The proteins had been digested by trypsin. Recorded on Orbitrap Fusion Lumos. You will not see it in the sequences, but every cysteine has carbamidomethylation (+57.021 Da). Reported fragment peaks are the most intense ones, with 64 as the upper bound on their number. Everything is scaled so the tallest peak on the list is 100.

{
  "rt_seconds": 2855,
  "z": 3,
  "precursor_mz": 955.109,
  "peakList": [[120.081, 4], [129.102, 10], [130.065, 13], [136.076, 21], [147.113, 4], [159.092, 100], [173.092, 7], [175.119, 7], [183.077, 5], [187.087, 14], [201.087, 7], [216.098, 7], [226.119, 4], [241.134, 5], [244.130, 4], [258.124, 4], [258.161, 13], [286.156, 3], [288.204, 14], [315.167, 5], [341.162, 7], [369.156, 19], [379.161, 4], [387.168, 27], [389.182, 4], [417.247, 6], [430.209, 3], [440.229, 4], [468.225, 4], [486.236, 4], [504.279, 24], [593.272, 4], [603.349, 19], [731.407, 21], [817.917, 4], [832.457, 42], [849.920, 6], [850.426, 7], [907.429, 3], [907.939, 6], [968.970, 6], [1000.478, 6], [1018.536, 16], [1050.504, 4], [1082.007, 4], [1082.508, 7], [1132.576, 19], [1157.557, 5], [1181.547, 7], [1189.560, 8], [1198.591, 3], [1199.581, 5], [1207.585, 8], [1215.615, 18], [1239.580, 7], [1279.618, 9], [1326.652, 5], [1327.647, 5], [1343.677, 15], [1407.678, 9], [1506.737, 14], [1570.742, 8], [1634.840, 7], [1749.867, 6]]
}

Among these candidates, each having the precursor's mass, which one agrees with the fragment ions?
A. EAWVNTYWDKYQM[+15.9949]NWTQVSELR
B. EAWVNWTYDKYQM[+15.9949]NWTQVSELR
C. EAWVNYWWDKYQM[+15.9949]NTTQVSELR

Candidate A. Totals of matched b and y ions: 20 for A, 18 for B and 11 for C.

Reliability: confident, 99%
Explained peaks:
mz,ion
136.076,imm. Y
159.092,imm. W
173.092,a2
175.119,y1
183.077,b2-H2O
201.087,b2
216.098,internal-NT
244.130,y4-NH3++
258.124,internal-AW
258.161,internal-WV-CO
286.156,internal-WV
288.204,y2
315.167,internal-VNT
369.156,b3-H2O
379.161,internal-NTY
387.168,b3
417.247,y3
430.209,internal-WDK
468.225,b4-H2O
486.236,b4
504.279,y4
593.272,internal-YWDK
603.349,y5
731.407,y6
817.917,y13-CH4SO++
832.457,y7
849.920,y13++
850.426,y13++ M+1
907.429,y14++
1000.478,y15++
1018.536,y8
1082.007,y16++
1082.508,y16++ M+1
1132.576,y9
1157.557,y18-CH4SO++
1189.560,y18++
1215.615,y10-CH4SO
1279.618,y10
1343.677,y11-CH4SO
1407.678,y11
1506.737,y12-CH4SO
1570.742,y12
1634.840,y13-CH4SO
1749.867,y14-CH4SO